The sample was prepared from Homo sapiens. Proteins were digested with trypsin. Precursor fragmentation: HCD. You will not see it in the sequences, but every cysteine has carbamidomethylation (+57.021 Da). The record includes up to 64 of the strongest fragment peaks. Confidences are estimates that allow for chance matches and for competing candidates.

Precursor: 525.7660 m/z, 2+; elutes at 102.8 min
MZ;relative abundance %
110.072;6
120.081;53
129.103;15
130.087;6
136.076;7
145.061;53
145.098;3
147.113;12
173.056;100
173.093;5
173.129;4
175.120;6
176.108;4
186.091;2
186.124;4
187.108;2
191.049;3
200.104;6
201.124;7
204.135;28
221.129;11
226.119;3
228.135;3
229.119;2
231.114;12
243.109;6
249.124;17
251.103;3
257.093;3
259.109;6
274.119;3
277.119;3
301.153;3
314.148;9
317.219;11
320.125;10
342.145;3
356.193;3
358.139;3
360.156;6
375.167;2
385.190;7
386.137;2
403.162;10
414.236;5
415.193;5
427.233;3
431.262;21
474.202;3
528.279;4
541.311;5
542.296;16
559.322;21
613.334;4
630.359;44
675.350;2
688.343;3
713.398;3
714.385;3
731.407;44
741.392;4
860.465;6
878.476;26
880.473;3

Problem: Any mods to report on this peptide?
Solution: Reportable modification: yes; carbamylation on the N-terminus.

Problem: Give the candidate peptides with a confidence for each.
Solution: [Carbamyl]-EFTAQNLGK
Match probability: 0.99

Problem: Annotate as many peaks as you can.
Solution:
| m/z | ion |
|---|---|
| 173.056 | b1 |
| 145.061 | a1 |
| 120.081 | immonium F |
| 630.359 | y6 |
| 731.407 | y7 |
| 204.135 | y2 |
| 878.476 | y8 |
| 431.262 | y4 |
| 559.322 | y5 |
| 249.124 | internal FT |
| 542.296 | y5-NH3 |
| 129.103 | y1-H2O |
| 231.114 | internal FT-H2O |
| 147.113 | y1 |
| 317.219 | y3 |
| 221.129 | internal FT-CO |
| 320.125 | b2 |
| 403.162 | b3-H2O |
| 314.148 | internal AQN |
| 130.087 | y1-NH3 |
| 243.109 | internal QN |
| 860.465 | y8-H2O |
| 200.104 | internal AQ |
| 414.236 | y4-NH3 |
| 173.093 | internal TA |
| 415.193 | internal TAQN |
| 186.124 | y2-H2O |
| 613.334 | y6-NH3 |
| 145.098 | internal TA-CO |
| 228.135 | internal NL |
| 356.193 | internal QNL |
| 714.385 | y7-NH3 |
| 427.233 | internal AQNL |
| 474.202 | b4-H2O |
| 301.153 | internal TAQ |
| 713.398 | y7-H2O |
| 187.108 | y2-NH3 |

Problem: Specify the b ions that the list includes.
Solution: b1 and b2.

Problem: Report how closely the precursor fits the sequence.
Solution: Referenced to the computed m/z of 525.7644, the error is +3.1 ppm.

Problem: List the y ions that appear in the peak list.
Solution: y1, y2, y3, y4, y5, y6, y7 and y8.